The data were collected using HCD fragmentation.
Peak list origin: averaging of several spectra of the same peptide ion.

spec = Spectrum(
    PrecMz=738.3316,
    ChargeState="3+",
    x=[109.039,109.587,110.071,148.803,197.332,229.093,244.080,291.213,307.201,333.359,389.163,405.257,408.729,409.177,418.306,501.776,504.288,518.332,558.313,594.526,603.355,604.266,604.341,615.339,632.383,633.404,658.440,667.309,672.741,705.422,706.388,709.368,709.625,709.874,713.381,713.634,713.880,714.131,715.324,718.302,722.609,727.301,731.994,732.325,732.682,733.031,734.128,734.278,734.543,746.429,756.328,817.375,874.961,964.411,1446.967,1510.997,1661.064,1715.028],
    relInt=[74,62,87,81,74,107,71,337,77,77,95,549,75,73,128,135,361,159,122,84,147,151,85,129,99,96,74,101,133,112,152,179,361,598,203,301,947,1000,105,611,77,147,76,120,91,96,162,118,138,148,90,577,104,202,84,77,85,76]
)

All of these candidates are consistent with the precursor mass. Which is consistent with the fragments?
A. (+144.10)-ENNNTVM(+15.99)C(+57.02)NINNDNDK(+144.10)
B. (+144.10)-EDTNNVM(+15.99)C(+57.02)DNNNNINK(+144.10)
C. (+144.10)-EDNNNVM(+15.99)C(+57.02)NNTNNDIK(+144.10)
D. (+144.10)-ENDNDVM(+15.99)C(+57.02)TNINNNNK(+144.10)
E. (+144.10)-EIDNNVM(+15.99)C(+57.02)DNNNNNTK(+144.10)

(+144.10)-EDTNNVM(+15.99)C(+57.02)DNNNNINK(+144.10), labeled B. The counts of b and y ions that match are 1 for A, 9 for B, 1 for C, 2 for D and 1 for E.

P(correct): 99%
Peak labels:
291.213,y1
405.257,y2
518.332,y3
604.266,b4
632.383,y4
718.302,b5
732.325,precursor-H2O(3+)
746.429,y5
817.375,b6
964.411,b7